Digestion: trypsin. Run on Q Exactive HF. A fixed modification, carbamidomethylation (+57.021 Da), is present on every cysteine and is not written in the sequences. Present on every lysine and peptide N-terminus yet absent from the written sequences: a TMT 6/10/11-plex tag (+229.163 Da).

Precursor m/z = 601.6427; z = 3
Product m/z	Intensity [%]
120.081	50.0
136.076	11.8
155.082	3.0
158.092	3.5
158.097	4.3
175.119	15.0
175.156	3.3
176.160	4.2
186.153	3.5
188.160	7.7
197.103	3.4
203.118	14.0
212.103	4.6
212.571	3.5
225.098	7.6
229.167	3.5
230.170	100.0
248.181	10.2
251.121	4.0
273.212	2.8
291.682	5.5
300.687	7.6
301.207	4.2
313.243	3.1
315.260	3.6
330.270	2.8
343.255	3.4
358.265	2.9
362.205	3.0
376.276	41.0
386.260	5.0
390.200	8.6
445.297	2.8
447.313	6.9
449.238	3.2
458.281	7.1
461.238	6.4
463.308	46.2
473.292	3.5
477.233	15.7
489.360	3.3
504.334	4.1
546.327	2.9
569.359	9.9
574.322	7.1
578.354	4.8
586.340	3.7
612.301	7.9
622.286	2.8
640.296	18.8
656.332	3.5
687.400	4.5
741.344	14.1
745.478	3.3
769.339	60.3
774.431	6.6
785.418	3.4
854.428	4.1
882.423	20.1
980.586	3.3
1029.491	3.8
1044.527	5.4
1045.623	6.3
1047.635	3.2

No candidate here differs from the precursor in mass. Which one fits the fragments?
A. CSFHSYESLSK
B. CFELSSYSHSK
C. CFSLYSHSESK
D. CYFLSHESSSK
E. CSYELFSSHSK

E
Ion types: b and y; matched: 4 for A, 5 for B, 3 for C, 3 for D and 11 for E.

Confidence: 99%
Explained peaks:
- immonium F, 120.081
- immonium Y, 136.076
- internal SH-CO, 197.103
- internal SH, 225.098
- intact tag, 230.170
- y3-H2O^2, 291.682
- y3^2, 300.687
- y1-H2O, 358.265
- a1, 362.205
- y1, 376.276
- b1, 390.200
- y2-H2O, 445.297
- a2, 449.238
- y2, 463.308
- b2, 477.233
- a3, 612.301
- b3-H2O, 622.286
- b3, 640.296
- y4, 687.400
- a4, 741.344
- b4, 769.339
- y5, 774.431
- a5, 854.428
- b5, 882.423
- b6, 1029.491